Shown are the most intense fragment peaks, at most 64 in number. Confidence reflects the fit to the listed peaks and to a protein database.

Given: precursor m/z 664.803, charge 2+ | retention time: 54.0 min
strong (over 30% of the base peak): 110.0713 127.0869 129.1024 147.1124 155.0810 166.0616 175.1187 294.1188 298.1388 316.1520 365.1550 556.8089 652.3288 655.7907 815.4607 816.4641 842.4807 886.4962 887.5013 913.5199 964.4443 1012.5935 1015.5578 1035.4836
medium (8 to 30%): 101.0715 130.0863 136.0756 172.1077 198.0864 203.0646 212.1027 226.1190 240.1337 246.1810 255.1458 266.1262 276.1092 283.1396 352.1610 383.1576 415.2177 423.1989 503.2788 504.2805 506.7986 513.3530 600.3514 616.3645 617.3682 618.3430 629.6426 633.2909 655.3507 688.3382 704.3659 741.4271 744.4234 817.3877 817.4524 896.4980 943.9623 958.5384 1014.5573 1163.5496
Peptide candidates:
  [+27.9949]-HQAFENEVNGR, 90%
Share of listed intensity explained: 27% | Backbone bonds with an ion: 6 of 10 | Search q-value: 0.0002 | Source protein: Spectrin alpha chain, erythrocytic 1 (Spta1, P08032) | Location: 1539-1549 | Order not shown by the fragments: N6-G10
Ions assigned: 1035.4836 is y9 | 294.1188 is b2 | 110.0713 is imm H | 964.4443 is y8 | 655.7907 is precursor-H2O++ | 365.1550 is b3 | 166.0616 is b1 | 175.1187 is y1 | 101.0715 is imm Q | 266.1262 is a2 | 688.3382 is y6 | 817.3877 is y7 | 1163.5496 is y10 | 276.1092 is b2-H2O

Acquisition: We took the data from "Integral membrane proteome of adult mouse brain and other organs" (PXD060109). Sample species: Mus musculus. Experimental condition: genotype: wild type; material: spleen; extract: integral membrane fraction (carbonate-extracted); time: adult. Cleaved with trypsin.